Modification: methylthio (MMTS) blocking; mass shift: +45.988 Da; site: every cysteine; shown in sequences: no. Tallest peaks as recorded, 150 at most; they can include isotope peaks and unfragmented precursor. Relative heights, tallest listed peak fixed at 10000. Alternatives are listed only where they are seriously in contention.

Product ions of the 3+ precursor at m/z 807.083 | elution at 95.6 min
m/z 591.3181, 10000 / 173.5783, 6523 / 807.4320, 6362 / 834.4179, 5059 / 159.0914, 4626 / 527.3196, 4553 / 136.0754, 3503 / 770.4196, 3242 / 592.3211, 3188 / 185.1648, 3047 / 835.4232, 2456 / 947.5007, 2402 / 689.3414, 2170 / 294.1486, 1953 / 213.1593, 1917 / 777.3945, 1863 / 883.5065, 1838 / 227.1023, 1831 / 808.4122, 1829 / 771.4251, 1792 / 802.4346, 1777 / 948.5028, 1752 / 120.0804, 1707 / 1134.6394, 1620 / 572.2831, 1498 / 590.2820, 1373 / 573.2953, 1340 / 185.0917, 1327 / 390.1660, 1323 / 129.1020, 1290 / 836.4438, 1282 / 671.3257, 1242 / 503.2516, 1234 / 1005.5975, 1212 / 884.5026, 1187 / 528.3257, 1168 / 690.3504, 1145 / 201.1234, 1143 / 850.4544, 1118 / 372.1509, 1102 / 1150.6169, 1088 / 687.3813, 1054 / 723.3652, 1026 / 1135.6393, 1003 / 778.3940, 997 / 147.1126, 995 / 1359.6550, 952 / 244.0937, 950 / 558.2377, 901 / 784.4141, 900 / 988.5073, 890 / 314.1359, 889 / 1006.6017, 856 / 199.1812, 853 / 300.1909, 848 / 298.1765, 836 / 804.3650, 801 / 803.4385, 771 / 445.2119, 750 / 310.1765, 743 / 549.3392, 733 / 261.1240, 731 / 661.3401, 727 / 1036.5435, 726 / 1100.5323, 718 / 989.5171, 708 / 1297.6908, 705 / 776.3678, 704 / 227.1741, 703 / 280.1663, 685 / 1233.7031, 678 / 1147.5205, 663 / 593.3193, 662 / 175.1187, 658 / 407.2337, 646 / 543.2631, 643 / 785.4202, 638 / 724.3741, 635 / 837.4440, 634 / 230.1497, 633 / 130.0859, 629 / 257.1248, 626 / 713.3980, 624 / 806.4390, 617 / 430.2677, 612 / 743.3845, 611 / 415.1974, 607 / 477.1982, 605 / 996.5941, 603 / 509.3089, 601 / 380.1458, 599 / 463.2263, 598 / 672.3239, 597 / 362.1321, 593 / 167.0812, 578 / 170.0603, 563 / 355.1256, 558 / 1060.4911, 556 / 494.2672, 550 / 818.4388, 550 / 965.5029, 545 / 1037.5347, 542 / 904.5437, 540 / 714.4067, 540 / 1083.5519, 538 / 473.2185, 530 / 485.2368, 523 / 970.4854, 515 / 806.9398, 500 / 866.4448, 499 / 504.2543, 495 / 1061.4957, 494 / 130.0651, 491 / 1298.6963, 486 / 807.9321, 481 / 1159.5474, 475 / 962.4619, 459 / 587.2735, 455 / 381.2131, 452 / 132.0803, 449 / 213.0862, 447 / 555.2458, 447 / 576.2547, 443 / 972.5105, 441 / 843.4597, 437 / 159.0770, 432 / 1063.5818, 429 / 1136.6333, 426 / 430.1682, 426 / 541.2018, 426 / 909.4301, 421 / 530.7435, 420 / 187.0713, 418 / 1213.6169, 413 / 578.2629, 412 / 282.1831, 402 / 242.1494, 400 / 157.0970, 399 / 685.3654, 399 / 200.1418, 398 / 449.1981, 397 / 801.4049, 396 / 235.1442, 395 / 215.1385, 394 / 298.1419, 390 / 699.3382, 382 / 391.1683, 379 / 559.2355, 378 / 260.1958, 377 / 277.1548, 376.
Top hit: VLSPEYLWDQQLLGWPSIM(ox)K
Confidence in the match: high, 99%
Mods: oxidation on M19 | Theoretical neutral mass: 2418.2294 Da | Explained intensity: 51% | Backbone bonds with an ion: 13 of 19 | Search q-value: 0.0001 | Species: Mus musculus | Observed mass: 2418.227 Da | Order not shown by the fragments: V1-L2, P4-L7, D9-Q11
Interpreted peaks: y5 = 591.32, y7 = 834.42, immonium W = 159.09, y5-CH4SO = 527.32, immonium Y = 136.08, y7-CH4SO = 770.42, y5 isotope = 592.32, a2 = 185.16, y7 isotope = 835.42, y8 = 947.50, y2 = 294.15, b2 = 213.16, y6 = 777.39, y8-CH4SO = 883.51, y7-CH4SO isotope = 771.43, b7 = 802.43, y8 isotope = 948.50, PEY internal = 390.17, y1-H2O = 129.10, PEYL internal = 503.25, y8-CH4SO isotope = 884.50, y5-CH4SO isotope = 528.33, DQQ internal = 372.15, y6 isotope = 778.39, y1 = 147.11, b11 = 1359.66, b7-H2O = 784.41, b8 = 988.51, SPE internal = 314.14, b3 = 300.19, LSP internal = 298.18, b7 isotope = 803.44, PSIM(ox) internal = 445.21, b8 isotope = 989.52, LSP-H2O internal = 280.17, y5 2nd isotope = 593.32, y3 = 407.23, b7-H2O isotope = 785.42, y2-CH4SO = 230.15, y1-NH3 = 130.09, y6-CH4SO = 713.40, y4-CH4SO = 430.27, LWD internal = 415.20, SPEY internal = 477.20, y4 = 494.27, y6-CH4SO isotope = 714.41, DQQL internal = 485.24, PEYL internal isotope = 504.25, WDQ internal = 430.17, YLWD internal = 578.26, b3-H2O = 282.18, precursor-NH3 3+ = 801.40, PEY internal isotope = 391.17

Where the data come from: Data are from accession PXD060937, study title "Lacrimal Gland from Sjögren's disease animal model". The biological material was derived from Mus musculus. Experimental condition: material: lacrimal gland; strain: BALB/c; health: healthy control; time: 38 weeks of age; extract: urea lysate, S-Trap tryptic digest. Protease for the digest: trypsin. Fragment spectra were generated by HCD and measured on Orbitrap Fusion ETD.